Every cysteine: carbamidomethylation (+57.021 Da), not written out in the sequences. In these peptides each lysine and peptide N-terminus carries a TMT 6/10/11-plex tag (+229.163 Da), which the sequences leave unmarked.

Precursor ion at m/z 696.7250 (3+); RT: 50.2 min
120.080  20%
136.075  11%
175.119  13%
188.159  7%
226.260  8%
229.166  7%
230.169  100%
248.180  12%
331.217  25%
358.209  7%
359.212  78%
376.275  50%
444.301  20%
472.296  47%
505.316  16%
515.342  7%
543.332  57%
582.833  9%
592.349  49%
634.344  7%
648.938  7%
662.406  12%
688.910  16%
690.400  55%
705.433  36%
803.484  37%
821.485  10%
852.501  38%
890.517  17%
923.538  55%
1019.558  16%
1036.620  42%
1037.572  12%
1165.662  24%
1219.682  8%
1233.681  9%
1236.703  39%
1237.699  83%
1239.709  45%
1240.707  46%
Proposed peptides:
1. VGSPERPLSDLGLISYR (prob. 60%)
Fragment matches: cleaved tag (230.17), y6-H2O (690.40), y7-H2O (803.48), y1 (175.12), Y immonium (136.08), y7 (821.49), y11 (1233.68), b10^2 (634.34)

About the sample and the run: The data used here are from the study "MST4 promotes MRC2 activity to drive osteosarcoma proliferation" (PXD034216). This sample is of Homo sapiens origin. Sample details: strain: SaOS-2; material: osteosarcoma cells; tmt mix: MST4 overexpression and empty vector control, three replicates each. The proteins underwent trypsin digestion. The fragmentation method was HCD, and the measurements were made on Orbitrap Fusion.